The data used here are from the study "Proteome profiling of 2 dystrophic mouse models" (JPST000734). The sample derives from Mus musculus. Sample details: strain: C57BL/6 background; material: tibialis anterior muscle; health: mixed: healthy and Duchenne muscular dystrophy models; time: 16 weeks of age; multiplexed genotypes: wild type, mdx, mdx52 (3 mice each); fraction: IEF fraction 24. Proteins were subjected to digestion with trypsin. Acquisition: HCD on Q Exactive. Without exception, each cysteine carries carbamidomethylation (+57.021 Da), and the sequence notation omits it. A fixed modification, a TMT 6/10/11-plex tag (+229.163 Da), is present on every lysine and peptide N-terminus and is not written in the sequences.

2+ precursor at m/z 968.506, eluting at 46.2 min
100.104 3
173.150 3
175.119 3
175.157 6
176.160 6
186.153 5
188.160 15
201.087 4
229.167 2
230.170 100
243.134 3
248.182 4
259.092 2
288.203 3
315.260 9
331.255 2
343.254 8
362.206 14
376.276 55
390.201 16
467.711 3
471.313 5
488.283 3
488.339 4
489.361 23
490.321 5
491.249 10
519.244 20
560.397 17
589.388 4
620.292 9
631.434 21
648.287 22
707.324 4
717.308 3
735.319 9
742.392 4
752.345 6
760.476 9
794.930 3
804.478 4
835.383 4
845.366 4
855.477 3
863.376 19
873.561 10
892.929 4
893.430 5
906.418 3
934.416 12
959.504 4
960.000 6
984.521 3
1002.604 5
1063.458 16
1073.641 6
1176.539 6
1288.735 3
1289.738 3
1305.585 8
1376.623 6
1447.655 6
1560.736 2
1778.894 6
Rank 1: CEESQAELEAALK, 0.99
Chemical formula: C76[13C]8H140N18[15N]2O29S | Calculated mass: 1935.0025 Da | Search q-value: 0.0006 | Taxon: Mus musculus | Precursor neutral mass: 1934.997 Da | Residues whose order the peaks leave open: none
Peaks accounted for:
  201.087 int AE
  230.170 tag ion
  243.134 int EL
  259.092 int EE
  362.206 a1
  376.276 y1
  390.201 b1
  489.361 y2
  491.249 a2
  519.244 b2
  560.397 y3
  620.292 a3
  631.434 y4
  648.287 b3
  707.324 a4
  717.308 b4-18
  735.319 b4
  760.476 y5
  835.383 a5
  845.366 b5-18
  863.376 b5
  873.561 y6
  906.418 a6
  934.416 b6
  959.504 precursor-18^2+
  960.000 precursor-17^2+
  1002.604 y7
  1063.458 b7
  1073.641 y8
  1176.539 b8
  1288.735 y10
  1289.738 y10 isotope
  1305.585 b9
  1376.623 b10
  1447.655 b11
  1560.736 b12